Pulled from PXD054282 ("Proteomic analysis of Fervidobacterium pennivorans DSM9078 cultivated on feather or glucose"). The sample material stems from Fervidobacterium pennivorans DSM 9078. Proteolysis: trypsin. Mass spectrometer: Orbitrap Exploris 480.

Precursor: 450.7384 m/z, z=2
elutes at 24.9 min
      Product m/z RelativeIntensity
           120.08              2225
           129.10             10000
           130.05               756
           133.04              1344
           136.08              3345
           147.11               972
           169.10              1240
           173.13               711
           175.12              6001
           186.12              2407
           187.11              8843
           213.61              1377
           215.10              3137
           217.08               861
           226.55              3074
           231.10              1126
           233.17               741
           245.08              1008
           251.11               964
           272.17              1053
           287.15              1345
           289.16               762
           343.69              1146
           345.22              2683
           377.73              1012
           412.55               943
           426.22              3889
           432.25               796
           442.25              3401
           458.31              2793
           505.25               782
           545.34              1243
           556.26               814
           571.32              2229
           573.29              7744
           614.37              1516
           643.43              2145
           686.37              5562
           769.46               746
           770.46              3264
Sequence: DVIFHNR
How sure: 99%
PTMs: none; Formula: C40H61N13O11; Precursor mass error: +1.0 ppm; Explained intensity: 43%; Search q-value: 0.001; Protein match: Isoaspartyl dipeptidase (Ferpe_1634, H9UDV0); Protein positions: 19-25; Organism: Fervidobacterium pennivorans; Precursor neutral mass: 899.462 Da
Ion assignments: [(120.08, "imm F"), (175.12, "y1+"), (187.11, "a2+"), (215.10, "b2+"), (287.15, "y4++"), (289.16, "y2+"), (343.69, "y5++"), (426.22, "y3+"), (556.26, "y4-NH3+"), (573.29, "y4+"), (686.37, "y5+")]